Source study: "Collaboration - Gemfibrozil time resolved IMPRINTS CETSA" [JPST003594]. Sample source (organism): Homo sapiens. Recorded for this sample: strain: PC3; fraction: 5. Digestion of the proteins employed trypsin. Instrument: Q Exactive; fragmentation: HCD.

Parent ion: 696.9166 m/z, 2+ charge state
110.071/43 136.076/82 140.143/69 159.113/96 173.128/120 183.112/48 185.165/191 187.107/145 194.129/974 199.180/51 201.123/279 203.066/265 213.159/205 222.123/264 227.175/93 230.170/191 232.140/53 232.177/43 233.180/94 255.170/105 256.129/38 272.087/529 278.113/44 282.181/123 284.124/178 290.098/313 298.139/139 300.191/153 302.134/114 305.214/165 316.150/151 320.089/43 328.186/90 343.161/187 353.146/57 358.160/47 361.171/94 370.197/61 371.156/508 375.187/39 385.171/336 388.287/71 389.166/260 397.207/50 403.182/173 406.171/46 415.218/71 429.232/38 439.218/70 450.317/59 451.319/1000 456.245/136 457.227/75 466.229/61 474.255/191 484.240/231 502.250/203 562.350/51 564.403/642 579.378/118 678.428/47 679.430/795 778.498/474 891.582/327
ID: ISDSVLVDIK[+304.2071]
Confidence: high
Chemical formula: C56[13C]7H110N12[15N]2O20
Monoisotopic mass: 1391.8196 Da
Mass error: -0.7 ppm
Matched intensity: 67%
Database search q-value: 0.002
Species: Homo sapiens
Residues whose order the peaks leave open: I1-S2
Peak identities:
159.11 int SV-CO
173.13 a2
183.11 b2-H2O
185.17 int VL-CO
187.11 int SV
201.12 b2
203.07 int SD
213.16 int VL
272.09 int SDS-H2O
282.18 int SVL-H2O
284.12 int DSV-H2O
290.10 int SDS
298.14 b3-H2O
300.19 int SVL
302.13 int DSV
305.21 whole tag
316.15 b3
328.19 int LVD
375.19 a4
385.17 b4-H2O
389.17 int SDSV
403.18 b4
415.22 int DSVL
451.32 y1
474.26 a5
484.24 b5-H2O
502.25 b5
564.40 y2
679.43 y3
778.50 y4
891.58 y5